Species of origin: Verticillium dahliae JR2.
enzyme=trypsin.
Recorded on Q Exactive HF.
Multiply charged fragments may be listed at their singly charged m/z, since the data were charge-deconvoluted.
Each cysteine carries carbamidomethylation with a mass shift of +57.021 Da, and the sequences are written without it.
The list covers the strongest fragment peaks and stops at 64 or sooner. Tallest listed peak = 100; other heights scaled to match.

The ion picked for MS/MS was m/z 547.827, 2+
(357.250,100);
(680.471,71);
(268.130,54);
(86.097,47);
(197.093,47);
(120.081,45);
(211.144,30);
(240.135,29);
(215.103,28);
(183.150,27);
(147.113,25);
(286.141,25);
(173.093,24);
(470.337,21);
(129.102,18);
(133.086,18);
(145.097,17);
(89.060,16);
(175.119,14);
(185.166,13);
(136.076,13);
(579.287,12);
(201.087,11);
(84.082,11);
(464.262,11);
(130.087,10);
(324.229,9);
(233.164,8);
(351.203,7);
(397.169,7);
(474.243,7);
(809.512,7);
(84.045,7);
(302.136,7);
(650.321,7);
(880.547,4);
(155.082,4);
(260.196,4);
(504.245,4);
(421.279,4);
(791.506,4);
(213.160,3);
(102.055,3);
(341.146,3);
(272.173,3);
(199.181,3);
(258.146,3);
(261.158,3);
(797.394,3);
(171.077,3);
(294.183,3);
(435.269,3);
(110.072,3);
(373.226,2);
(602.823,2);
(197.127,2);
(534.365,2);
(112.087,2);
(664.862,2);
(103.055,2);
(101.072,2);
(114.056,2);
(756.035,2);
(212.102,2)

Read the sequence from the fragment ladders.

At charge 2+, a precursor m/z of 547.827 gives a neutral mass of 1093.639 Da.

y ladder from the C-terminus, baseline water + proton = 19.018:
y1 147.113: +128.095 = K
y2 260.196: +113.083 = L/I
y3 357.250: +97.054 = P
y4 470.337: +113.087 = L/I
y6 680.471: +210.134 = a gap that fits L/I + P (order open)
y7 809.512: +129.041 = E
y8 880.547: +71.035 = A
Subtracting the last y ion from MH+: 214.10 = a gap that fits D + V (order open)

Starting from a proton (1.007), the b series reads from the N-terminus:
b1 114.056: +113.049 = A with the terminal +42.01
b2 215.103: +101.047 = T
b3 286.141: +71.038 = A

What the steps support is [Acetyl]-ATAE[210.134 Da]LPLK; they leave the rest open. Each L may be isoleucine.

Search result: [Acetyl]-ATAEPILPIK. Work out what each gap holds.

210.134 = PI (calculated 210.137)
Whole peptide: calculated 1093.638 Da, measured 1093.639.

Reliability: 0.99
Fragment ions: [(84.045, "imm(E-18)"), (84.082, "imm(K-17)"), (86.097, "imm(L/I)"), (102.055, "imm(E)"), (114.056, "b1"), (129.102, "y1-18"), (130.087, "y1-17"), (145.097, "internal TA-28"), (147.113, "y1"), (155.082, "internal TA-18"), (173.093, "internal TA"), (183.150, "internal PI-28"), (197.093, "b2-18"), (201.087, "internal AE"), (211.144, "internal PI"), (215.103, "b2"), (258.146, "a3"), (260.196, "y2"), (268.130, "b3-18"), (286.141, "b3"), (302.136, "internal TAE"), (324.229, "internal PIL"), (357.250, "y3"), (397.169, "b4-18"), (421.279, "internal PILP"), (470.337, "y4"), (534.365, "internal PILPI"), (680.471, "y6"), (791.506, "y7-18"), (809.512, "y7"), (880.547, "y8")]